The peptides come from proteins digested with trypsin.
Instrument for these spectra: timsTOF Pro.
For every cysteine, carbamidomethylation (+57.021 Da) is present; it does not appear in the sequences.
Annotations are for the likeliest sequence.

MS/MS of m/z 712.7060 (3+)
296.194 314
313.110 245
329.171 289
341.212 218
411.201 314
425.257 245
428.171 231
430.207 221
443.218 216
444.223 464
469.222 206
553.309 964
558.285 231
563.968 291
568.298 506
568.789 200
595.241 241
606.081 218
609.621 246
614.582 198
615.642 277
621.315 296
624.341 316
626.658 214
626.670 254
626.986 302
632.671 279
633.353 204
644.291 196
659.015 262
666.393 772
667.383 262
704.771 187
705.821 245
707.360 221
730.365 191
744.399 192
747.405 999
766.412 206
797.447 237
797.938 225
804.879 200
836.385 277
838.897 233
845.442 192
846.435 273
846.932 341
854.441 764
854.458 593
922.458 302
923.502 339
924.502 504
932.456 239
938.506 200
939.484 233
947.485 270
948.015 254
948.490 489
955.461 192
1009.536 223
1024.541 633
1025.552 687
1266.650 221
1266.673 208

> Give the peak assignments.
411.201 b3-H2O; 425.257 y3; 553.309 y4; 568.298 y9-NH3²⁺; 624.341 y10-H2O²⁺; 633.353 y10²⁺; 644.291 b5; 666.393 y5; 797.447 y13²⁺; 845.442 y14-H2O²⁺; 854.458 y14²⁺; 923.502 y7; 938.506 y15-H2O²⁺; 947.485 y15²⁺; 1024.541 y8; 1025.552 y8 13C

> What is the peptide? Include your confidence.
ELWNTNLLQTQELQHLR
Confidence: 0.99